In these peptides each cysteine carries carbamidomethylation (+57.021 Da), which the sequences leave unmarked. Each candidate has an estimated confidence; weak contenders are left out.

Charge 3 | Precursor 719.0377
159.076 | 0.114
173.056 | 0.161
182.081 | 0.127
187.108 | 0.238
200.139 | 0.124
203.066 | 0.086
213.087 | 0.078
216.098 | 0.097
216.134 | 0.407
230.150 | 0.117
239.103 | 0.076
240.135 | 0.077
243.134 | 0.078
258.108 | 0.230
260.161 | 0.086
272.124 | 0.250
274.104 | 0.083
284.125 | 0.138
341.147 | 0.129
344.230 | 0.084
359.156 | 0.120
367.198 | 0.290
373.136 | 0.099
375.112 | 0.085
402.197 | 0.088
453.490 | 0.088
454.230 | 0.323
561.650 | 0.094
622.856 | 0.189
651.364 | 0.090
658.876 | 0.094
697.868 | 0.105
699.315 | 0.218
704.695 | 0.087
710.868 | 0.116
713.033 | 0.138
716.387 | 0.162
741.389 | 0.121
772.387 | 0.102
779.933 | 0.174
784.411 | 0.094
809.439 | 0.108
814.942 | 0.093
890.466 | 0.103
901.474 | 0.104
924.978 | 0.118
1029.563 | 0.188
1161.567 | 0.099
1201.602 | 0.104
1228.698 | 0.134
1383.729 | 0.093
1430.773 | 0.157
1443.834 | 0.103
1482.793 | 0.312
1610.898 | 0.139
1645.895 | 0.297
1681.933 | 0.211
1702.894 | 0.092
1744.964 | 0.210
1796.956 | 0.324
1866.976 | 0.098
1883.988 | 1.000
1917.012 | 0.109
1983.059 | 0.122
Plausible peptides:
#1 GDVSDAKVIRDTNTTKSKGY - confident
Mods: none | Formula: C90H151N27O34 | Calculated monoisotopic mass: 2154.0917 Da | Mass error: -0.2 ppm | Cleavages seen: 11 of 19 | Organism: Caenorhabditis elegans | Precursor neutral mass: 2154.091 Da
Labelled peaks: {"y1 +Y": 182.08, "y2 +G": 239.10, "y3 +K": 367.20, "y4 +S": 454.23, "y12": 1383.73, "y13 +V": 1482.79, "y14 +K": 1610.90, "y15 +A": 1681.93, "y16 +D": 1796.96, "y17 +S": 1883.99, "y18 +V": 1983.06, "b2 +GD": 173.06, "b3 +V": 272.12, "b4 +S": 359.16, "b8": 772.39, "b18": 1917.01, "y16-NH3^2": 890.47, "y17-NH3": 1866.98, "b4-H2O": 341.15, "p-H2O^3": 713.03, "int VS": 187.11, "int AK": 200.14, "int SD": 203.07, "int TN": 216.10, "int KS": 216.13, "int TK": 230.15, "int SDA": 274.10, "int KSK": 344.23, "int SDAK": 402.20}

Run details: Source species: Caenorhabditis elegans. Conditions of this sample: strain: syp-4::ha(ie29); gfp::cosa-1(meIs8); genotype: HA-tagged SYP-4, GFP-tagged COSA-1; material: meiotic nuclei from germline; time: young adult (48 hours after L1); medium: peptone-enriched nematode growth medium with E. coli OP50; treatment: bait: anti-HA antibody (SYP-4::HA); extract: anti-HA immunoprecipitation, in-gel digestion. The proteins were cleaved with chymotrypsin.